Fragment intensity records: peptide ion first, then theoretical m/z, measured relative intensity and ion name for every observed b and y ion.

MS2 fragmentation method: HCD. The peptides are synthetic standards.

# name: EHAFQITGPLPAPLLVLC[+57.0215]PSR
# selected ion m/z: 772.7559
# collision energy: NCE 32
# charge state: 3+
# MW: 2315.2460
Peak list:
175.119   6 y(1)
267.109   9 b(2)
307.140   2 b(5)^2
338.146   13 b(3)
359.204   20 y(3)
442.717   3 b(8)^2
485.214   8 b(4)
491.243   14 b(9)^2
519.234   46 y(4)
527.807   46 y(9)^2
547.785   5 b(10)^2
563.326   1 y(10)^2
596.311   7 b(11)^2
611.852   9 y(11)^2
613.273   27 b(5)
631.830   6 b(12)^2
632.318   70 y(5)
680.356   9 b(13)^2
726.357   27 b(6)
731.387   68 y(6)
736.898   6 b(14)^2
793.440   3 b(15)^2
827.405   14 b(7)
844.471   60 y(7)
884.426   40 b(8)
957.555   15 y(8)
981.479   5 b(9)
1054.608   100 y(9)
1094.563   41 b(10)
1125.645   14 y(10)
1222.698   68 y(11)
1262.653   19 b(12)
1335.782   2 y(12)
1432.834   1 y(13)
1472.790   1 b(14)

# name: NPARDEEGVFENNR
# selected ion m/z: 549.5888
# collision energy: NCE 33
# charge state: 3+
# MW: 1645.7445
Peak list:
175.119   5 y(1)
212.103   2 b(2)
289.162   5 y(2)
340.162   19 y(5)^2
403.205   31 y(3)
406.680   2 b(7)^2
435.191   8 b(8)^2
439.241   1 b(4)
484.725   2 b(9)^2
532.247   49 y(4)
679.316   100 y(5)
682.813   4 y(11)^2
683.311   6 b(6)
718.332   14 y(12)^2
766.858   13 y(13)^2
778.384   6 y(6)
812.353   6 b(7)
835.406   9 y(7)
869.375   41 b(8)
964.448   2 y(8)
968.443   14 b(9)
1115.512   1 b(10)

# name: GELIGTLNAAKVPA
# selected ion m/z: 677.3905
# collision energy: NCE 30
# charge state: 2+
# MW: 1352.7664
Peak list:
187.071   10 b(2)
187.108   100 y(2)
286.176   5 y(3)
300.155   32 b(3)
413.239   3 b(4)
414.271   4 y(4)
485.308   4 y(5)
571.309   2 b(6)
670.388   3 y(7)
684.393   2 b(7)
783.472   1 y(8)
869.473   4 b(9)
884.520   2 y(9)
940.510   5 b(10)
941.541   10 y(10)
1054.625   3 y(11)
1068.605   5 b(11)
1167.673   32 b(12)

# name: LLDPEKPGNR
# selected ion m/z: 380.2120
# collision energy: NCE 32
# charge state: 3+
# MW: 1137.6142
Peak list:
175.119   9 y(1)
222.122   4 y(4)^2
227.175   6 b(2)
286.169   6 y(5)^2
342.202   2 b(3)
346.183   5 y(3)
350.690   2 y(6)^2
399.217   45 y(7)^2
443.236   100 y(4)
456.730   7 y(8)^2
571.331   29 y(5)
700.374   17 y(6)
797.426   9 y(7)

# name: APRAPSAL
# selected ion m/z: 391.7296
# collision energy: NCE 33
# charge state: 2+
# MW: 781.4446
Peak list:
132.102   100 y(1)
169.097   3 b(2)
198.621   2 b(4)^2
203.139   25 y(2)
247.148   5 b(5)^2
290.171   2 y(3)
290.664   10 b(6)^2
325.198   19 b(3)
356.211   2 y(7)^2
387.224   2 y(4)
396.235   26 b(4)
493.288   2 b(5)
580.320   77 b(6)
614.362   8 y(6)
651.357   71 b(7)
711.415   11 y(7)